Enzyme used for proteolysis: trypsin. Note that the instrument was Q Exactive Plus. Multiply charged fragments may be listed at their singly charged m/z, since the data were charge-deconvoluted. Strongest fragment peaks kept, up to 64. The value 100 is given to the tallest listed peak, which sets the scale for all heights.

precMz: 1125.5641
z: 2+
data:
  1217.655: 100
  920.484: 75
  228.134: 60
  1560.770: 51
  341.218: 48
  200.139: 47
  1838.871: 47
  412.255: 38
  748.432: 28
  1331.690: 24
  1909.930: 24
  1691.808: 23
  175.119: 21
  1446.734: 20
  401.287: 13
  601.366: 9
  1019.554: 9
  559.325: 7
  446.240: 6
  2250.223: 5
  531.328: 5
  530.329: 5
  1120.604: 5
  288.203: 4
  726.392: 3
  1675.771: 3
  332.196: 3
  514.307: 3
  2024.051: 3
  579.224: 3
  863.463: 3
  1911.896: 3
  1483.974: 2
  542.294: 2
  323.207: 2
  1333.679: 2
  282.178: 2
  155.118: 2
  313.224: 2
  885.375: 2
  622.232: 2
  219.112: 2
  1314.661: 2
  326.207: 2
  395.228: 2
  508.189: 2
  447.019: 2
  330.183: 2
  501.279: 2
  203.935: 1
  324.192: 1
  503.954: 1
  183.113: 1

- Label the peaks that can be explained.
  - 175.119: y1
- 288.203: y2
- 401.287: y3
- 530.329: y4
- 601.366: y5
- 748.432: y6
- 863.463: y7
- 920.484: y8
- 1019.554: y9
- 1120.604: y10
- 1217.655: y11
- 1331.690: y12
- 1446.734: y13
- 1560.770: y14
- 1691.808: y15
- 1838.871: y16
- 1909.930: y17
- 228.134: b2
- 341.218: b3
- 412.255: b4
- 559.325: b5
- 1314.661: y12-NH3
- 323.207: b3-H2O
- 324.192: b3-NH3
- 395.228: b4-NH3
- 542.294: b5-NH3
- 200.139: a2
- 313.224: a3
- 531.328: a5
- 219.112: int(AF)
- 332.196: int(LAF)
- 508.189: int(FMND)

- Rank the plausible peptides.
  1) NILAFMNDNPTVGDFAELIR - secure

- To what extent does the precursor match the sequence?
  The m/z calculates to 1125.5648, so the error is -0.6 ppm.

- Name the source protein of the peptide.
  Uncharacterized protein (NVIE_019030, A0A060HSL6), residues 32 to 51.

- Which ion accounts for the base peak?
  Peak m/z 1217.655 -> y11: the last 11 residues (PTVGDFAELIR), charge 1+.

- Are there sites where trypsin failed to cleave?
  None were missed.